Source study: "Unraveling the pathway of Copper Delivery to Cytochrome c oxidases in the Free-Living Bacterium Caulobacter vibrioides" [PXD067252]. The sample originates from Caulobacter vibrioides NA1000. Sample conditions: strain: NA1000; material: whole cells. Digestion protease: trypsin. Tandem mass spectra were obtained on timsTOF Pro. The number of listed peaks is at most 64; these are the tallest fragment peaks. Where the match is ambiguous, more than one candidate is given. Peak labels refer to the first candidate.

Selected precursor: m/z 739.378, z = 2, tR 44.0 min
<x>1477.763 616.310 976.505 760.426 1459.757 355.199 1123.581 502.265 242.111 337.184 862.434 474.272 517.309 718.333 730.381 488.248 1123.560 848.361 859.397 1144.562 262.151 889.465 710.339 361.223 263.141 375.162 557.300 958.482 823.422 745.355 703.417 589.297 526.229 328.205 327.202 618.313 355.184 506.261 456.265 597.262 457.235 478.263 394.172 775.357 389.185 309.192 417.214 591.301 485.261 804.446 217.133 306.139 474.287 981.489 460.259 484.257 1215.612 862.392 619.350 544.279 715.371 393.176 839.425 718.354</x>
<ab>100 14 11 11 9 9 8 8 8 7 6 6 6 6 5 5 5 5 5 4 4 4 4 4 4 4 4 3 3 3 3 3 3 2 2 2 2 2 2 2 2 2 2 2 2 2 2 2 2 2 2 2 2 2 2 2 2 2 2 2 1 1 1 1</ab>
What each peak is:
mz,ion
262.151,y2 +SR
361.223,y3 +V
517.309,y5 +GV
703.417,y7 +SV
760.426,y8 +G
889.465,y9 +E
976.505,y10 +S
1123.581,y11 +F
242.111,b3 +PGS
355.199,b4 +I
502.265,b5 +F
589.297,b6 +S
718.333,b7 +E
775.357,b8 +G
862.392,b9 +S
958.482,y10-H2O
337.184,b4-H2O
484.257,b5-H2O
327.202,a4
474.272,a5
730.381,p-H2O++
1477.763,p
Putative IDs:
  PGSIFSEGSVGVVSR (confidence 90%)
Modifications: none | Molecular formula: C64H104N18O22 | Matched intensity: 63% | Backbone bonds with an ion: 10 of 14 | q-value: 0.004 | Organism: Caulobacter vibrioides | Measured neutral mass: 1476.741 Da | Specificity: one end was not made by the enzyme